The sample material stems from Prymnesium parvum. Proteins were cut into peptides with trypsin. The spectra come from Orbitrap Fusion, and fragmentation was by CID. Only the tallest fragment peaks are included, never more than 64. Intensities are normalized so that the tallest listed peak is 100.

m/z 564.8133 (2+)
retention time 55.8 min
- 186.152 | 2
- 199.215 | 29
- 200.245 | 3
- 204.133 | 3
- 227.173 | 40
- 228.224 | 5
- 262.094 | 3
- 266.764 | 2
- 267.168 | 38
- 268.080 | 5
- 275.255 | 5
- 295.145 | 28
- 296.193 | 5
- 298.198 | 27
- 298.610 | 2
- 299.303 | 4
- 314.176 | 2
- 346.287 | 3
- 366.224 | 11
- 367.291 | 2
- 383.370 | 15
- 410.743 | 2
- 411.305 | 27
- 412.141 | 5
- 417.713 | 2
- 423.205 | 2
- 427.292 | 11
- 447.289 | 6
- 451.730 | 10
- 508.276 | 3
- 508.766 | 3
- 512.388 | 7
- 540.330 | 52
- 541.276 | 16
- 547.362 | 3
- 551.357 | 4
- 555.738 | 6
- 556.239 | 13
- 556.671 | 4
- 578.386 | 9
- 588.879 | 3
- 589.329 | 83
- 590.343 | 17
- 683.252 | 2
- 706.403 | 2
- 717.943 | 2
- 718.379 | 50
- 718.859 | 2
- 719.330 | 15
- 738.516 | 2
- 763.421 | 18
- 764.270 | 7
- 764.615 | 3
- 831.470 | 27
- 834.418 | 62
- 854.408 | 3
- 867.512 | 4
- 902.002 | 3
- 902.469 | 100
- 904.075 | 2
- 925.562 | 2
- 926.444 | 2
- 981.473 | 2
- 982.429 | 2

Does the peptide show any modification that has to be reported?
Nope.

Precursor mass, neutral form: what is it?
1127.612 Da, i.e. (m/z − 1.00728) × 2.

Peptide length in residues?
Peptide length = 10 residues.

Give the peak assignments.
b2 = 227.173, y5++ = 295.145, internal-ALE = 314.176, b4 = 411.305, y8++ = 451.730, y9++ = 508.276, b5 = 540.330, b8 = 867.512, y8 = 902.469

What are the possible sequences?
1) IIALEPTESR (confidence 99%)

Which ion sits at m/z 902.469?
The ion y8 gives the peak at m/z 902.469; it corresponds to the last 8 residues (ALEPTESR), charge 1+.